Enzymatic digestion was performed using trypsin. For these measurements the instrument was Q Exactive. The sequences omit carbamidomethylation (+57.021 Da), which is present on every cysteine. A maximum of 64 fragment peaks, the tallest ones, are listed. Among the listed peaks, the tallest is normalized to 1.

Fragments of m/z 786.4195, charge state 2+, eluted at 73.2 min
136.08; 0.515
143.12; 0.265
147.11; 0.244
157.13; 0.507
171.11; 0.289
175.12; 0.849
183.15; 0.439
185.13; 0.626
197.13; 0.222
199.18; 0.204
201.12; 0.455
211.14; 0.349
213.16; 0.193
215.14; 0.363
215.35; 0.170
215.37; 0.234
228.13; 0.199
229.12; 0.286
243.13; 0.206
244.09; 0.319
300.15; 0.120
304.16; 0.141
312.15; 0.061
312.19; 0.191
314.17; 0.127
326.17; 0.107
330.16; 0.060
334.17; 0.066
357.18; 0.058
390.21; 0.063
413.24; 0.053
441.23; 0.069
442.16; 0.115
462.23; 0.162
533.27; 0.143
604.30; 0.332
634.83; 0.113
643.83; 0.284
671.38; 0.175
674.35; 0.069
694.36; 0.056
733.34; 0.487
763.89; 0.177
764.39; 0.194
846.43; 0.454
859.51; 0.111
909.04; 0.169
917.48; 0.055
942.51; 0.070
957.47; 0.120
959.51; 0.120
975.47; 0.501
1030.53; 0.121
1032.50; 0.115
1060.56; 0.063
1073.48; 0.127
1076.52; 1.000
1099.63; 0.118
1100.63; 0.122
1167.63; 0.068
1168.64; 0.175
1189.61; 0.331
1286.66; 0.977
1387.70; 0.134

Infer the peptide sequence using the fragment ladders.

In neutral form, the 2+ precursor at m/z 786.4195 has a mass of 1570.824 Da.

From a start of water plus a proton (19.018), the y ions read from the C-terminal end:
y1 175.12: +156.10 = R
y2 304.16: +129.04 = E
y4 462.23: +158.07 = a gap consistent with A + S, or G + T
y5 533.27: +71.04 = A
y6 604.30: +71.03 = A
y7 733.34: +129.04 = E
y8 846.43: +113.09 = L/I
y9 975.47: +129.04 = E
y10 1076.52: +101.05 = T
y11 1189.61: +113.09 = L/I
y12 1286.66: +97.05 = P
y13 1387.70: +101.04 = T
How far from the last y ion to MH+? 184.13 = a gap consistent with A + L/I

So far the sequence reads [184.13]TPLTELEAA[158.07]ER, with masses in place of the unread parts. I and L are not distinguished.

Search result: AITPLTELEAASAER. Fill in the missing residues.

- AI: calculated 184.121, observed 184.13
- SA: calculated 158.069, observed 158.07
Whole peptide: calculated 1570.820 Da, measured 1570.824.

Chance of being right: 0.99
Peak labels:
m/z 175.12: y1
m/z 304.16: y2
m/z 462.23: y4
m/z 533.27: y5
m/z 604.30: y6
m/z 733.34: y7
m/z 846.43: y8
m/z 975.47: y9
m/z 1076.52: y10
m/z 1189.61: y11
m/z 1286.66: y12
m/z 643.83: y12^2
m/z 1387.70: y13
m/z 694.36: y13^2
m/z 185.13: b2
m/z 957.47: y9-H2O
m/z 634.83: y12-H2O^2
m/z 157.13: a2
m/z 183.15: internal-PL-CO
m/z 197.13: internal-IT-H2O
m/z 211.14: internal-PL
m/z 215.14: internal-IT
m/z 243.13: internal-EL
m/z 312.19: internal-ITP
m/z 314.17: internal-LEA
m/z 413.24: internal-TPLT
m/z 441.23: internal-PLTE